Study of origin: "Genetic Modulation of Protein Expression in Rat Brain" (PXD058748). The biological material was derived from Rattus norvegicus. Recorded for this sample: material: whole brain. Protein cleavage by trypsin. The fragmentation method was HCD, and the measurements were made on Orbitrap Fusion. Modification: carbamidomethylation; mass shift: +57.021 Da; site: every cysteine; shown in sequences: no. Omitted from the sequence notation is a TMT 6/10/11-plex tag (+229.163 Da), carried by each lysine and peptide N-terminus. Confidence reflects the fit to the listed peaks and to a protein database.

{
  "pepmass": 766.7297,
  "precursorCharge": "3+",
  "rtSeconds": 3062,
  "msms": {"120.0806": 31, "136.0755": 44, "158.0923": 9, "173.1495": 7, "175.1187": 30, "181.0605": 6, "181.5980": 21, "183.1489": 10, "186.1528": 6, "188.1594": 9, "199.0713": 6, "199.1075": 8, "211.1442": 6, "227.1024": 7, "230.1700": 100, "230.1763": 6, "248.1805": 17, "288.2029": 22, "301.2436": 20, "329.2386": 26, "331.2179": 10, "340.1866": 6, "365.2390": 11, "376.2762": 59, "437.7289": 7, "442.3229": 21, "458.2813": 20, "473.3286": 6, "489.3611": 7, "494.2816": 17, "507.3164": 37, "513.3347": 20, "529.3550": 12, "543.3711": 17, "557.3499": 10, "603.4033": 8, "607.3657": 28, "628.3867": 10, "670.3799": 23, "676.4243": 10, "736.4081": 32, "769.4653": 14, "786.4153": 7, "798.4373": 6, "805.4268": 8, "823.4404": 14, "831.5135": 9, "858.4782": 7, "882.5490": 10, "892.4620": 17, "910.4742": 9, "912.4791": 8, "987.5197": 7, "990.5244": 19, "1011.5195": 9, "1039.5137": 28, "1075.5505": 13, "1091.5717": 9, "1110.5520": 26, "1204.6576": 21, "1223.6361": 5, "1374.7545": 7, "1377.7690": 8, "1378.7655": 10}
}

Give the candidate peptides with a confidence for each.
TYLESSEALYNQYMK (confidence 99%)

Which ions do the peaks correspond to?
y1: 376.2762
y2: 507.3164
y3: 670.3799
y4: 798.4373
y5: 912.4791
y6: 1075.5505
b1: 331.2179
b2: 494.2816
b3: 607.3657
b4: 736.4081
b5: 823.4404
b6: 910.4742
b7: 1039.5137
b8: 1110.5520
b9: 1223.6361
b5-H2O: 805.4268
b6-H2O: 892.4620
a7: 1011.5195
immonium Y: 136.0755
cleaved tag: 230.1700
Probable second peptide in the scan: VLTPELYAELR, charge 2, m/z 766.95; its peaks: y1 175.1187, y2 288.2029, b2 442.3229, b3 543.3711, b5 769.4653, b6 882.5490, y8 990.5244, y9 1091.5717, y10 1204.6576